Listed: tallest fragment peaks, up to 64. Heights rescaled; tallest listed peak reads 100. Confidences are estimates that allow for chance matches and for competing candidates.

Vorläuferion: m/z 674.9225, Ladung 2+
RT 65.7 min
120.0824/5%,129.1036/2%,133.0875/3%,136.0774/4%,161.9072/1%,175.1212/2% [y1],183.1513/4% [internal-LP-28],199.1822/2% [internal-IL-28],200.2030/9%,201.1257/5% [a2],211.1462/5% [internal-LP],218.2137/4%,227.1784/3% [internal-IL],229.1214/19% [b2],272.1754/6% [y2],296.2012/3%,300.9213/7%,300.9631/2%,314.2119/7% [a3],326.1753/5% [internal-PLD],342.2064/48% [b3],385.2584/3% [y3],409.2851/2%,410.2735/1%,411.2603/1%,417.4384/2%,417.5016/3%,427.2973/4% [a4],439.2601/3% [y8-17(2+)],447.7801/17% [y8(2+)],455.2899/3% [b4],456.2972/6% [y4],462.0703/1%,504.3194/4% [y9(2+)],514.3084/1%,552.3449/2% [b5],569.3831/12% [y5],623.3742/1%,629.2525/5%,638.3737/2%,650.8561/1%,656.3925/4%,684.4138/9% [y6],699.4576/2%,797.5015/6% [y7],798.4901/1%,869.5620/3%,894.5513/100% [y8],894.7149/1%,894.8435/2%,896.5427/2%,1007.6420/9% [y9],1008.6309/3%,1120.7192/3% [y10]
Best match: LDILPLDIALPR
Assignment confidence: 0.99
Mods: none
Molecular formula: C63H109N15O17
Calculated mass: 1347.8126 Da
Intensity explained: 79%
Bond coverage: 10 of 11
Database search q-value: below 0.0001
Order taken from the database: L1-D2

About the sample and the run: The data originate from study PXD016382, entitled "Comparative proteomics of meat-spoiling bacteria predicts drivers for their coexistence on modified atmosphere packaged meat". Recorded for this sample: material: bacterial cells; medium: meat simulation medium; time: exponential growth phase. For digestion, trypsin was used. The instrument was Q Exactive HF-X, and the fragmentation method was HCD.